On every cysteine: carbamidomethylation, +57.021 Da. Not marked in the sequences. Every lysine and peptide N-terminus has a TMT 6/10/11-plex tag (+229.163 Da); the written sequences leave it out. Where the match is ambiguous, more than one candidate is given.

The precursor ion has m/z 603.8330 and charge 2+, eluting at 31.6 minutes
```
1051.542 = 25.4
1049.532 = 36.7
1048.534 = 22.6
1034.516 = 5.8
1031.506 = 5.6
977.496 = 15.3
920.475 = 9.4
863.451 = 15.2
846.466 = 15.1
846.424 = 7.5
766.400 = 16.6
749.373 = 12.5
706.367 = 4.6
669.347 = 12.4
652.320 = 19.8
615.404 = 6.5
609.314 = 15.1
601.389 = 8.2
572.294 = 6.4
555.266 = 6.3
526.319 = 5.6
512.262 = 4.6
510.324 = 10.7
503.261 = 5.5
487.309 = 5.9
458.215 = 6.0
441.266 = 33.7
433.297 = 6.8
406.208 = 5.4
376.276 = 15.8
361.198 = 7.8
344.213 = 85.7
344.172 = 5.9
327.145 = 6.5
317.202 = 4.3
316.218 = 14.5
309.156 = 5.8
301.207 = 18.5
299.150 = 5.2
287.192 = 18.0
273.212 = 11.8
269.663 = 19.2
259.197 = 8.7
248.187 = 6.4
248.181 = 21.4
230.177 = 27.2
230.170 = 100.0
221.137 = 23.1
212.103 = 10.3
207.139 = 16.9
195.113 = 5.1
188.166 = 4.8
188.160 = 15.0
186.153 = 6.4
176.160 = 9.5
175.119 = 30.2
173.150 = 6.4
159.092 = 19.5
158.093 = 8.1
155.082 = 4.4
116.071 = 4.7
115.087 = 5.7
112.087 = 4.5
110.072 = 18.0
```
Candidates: {"GGPPPPNWR": "almost certain"}
Modifications: only the fixed ones
Elemental formula: C53[13C]4H84N15[15N]O13
Precursor error: +0.5 ppm
Intensity explained: 52%
Source protein: Catenin delta-1 (CTNND1, O60716)
Residues: 356-364
Species: Homo sapiens
Observed mass: 1205.651 Da
Order not fixed by the main ion series: P6-N7
Ion assignments: imm R-NH3 = 112.087, y1-NH3 = 158.093, imm W = 159.092, y1 = 175.119, cleaved tag = 230.170, a1 = 259.197, b1 = 287.192, int. PPN = 309.156, a2 = 316.218, y2-NH3 = 344.172, b2 = 344.213, y2 = 361.198, int. PPPN = 406.208, b3 = 441.266, y3-NH3 = 458.215, int. PPPPN = 503.261, y4-NH3 = 555.266, y4 = 572.294, y5-NH3 = 652.320, y5 = 669.347, y6-NH3 = 749.373, y6 = 766.400, y7-NH3 = 846.424, b7 = 846.466, y7 = 863.451, y8 = 920.475

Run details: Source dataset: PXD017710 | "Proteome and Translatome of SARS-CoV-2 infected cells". The sample was prepared from Homo sapiens. Methanol/chloroform precipitation, urea lysis, LysC/trypsin digestion, C18 SepPak desalting, TMT labelling, pooling, high-pH reversed-phase fractionation (8 fractions); Q Exactive HF. Recorded for this sample: run type: fraction series; material: cells; fraction: 6. Digestion protease: trypsin. Fragment spectra were generated by HCD and measured on Q Exactive HF.